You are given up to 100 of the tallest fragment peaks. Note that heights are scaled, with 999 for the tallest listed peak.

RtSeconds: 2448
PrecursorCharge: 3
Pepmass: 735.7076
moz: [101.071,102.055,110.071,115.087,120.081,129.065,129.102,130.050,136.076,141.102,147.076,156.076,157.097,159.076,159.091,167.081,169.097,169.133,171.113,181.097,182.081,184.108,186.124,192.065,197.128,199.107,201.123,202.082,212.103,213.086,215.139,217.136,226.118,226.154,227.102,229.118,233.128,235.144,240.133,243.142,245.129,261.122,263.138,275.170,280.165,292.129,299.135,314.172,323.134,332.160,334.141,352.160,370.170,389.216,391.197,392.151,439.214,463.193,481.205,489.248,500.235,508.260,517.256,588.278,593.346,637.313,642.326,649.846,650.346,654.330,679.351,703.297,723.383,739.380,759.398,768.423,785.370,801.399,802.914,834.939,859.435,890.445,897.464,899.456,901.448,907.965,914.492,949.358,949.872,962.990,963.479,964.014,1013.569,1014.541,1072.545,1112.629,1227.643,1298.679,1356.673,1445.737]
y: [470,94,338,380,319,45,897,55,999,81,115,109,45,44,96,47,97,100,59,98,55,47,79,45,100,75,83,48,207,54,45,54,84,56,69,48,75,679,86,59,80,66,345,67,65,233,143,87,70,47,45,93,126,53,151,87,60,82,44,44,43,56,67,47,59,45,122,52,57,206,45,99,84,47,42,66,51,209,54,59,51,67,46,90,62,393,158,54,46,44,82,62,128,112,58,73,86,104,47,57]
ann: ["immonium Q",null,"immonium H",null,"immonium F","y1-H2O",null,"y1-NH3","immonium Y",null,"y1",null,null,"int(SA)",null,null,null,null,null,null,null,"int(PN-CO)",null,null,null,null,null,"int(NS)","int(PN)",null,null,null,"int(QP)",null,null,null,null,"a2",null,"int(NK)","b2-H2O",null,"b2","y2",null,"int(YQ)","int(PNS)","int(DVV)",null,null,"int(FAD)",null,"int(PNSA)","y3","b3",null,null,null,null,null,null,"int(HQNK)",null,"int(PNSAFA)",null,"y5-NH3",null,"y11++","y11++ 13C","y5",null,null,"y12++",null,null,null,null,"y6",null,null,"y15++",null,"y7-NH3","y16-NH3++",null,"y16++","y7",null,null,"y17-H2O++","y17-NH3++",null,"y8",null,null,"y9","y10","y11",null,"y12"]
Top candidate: VYQPNSAFADVVIFHQNKQ, secure
Mods: none | Mass error: -0.2 ppm | Intensity explained: 58% | Bonds covered: 14 of 18 | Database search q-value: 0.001 | Precursor neutral mass: 2204.101 Da | Order taken from the database: V1-Y2, N5-A7, H15-Q16

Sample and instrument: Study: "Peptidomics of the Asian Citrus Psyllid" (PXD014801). Species: Diaphorina citri. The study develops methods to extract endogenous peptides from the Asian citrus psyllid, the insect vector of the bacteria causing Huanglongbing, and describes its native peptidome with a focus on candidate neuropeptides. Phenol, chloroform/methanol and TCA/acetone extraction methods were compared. The peptides were analyzed without enzymatic digestion. The peptides were measured on Orbitrap Fusion Lumos.